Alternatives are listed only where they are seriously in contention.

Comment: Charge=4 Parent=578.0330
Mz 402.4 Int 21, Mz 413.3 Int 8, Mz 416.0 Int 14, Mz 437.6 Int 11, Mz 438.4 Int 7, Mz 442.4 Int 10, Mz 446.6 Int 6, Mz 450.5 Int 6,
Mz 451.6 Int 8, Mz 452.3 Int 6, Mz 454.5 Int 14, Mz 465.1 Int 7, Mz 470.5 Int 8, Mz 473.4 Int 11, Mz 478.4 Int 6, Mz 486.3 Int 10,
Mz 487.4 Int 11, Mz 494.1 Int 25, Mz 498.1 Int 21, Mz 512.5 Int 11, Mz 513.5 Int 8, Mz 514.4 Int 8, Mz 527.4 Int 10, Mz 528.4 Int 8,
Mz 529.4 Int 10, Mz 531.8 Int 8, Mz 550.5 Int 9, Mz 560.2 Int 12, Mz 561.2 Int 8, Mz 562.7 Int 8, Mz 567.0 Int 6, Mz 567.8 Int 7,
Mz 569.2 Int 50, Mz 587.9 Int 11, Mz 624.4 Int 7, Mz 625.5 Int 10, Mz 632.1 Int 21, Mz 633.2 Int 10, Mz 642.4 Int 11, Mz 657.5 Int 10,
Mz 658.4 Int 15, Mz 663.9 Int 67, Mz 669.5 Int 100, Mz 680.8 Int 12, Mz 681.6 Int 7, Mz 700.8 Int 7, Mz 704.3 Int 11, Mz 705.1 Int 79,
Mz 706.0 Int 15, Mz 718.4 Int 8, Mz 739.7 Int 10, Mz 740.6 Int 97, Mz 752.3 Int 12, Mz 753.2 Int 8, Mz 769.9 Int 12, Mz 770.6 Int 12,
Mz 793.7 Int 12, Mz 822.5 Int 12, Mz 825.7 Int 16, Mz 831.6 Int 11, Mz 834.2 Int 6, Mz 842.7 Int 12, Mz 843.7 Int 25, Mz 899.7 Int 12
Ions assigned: 413.3 y3+, 624.4 b5+, 625.5 y5+, 632.1 y12++, 705.1 y13++, 769.9 y14++, 843.7 y15++
Best hit: QMHNIFEFGTDHGAVLVNNR[+10.0083]
Confidence: confident, 98%
Molecular formula: C94[13C]6H151N27[15N]4O30S | Calculated mass: 2308.1047 Da | Precursor mass error: -0.8 ppm | Backbone bonds with an ion: 6 of 19 | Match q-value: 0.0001 | Protein match: Tyrosine--tRNA ligase (tyrS, A6QHR2) | Location: 106-125

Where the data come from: The sample originates from Staphylococcus aureus subsp. aureus str. Newman. Enzyme used for proteolysis: trypsin. Acquired with CID fragmentation. The fragment scans are low resolution (about ±0.5 m/z).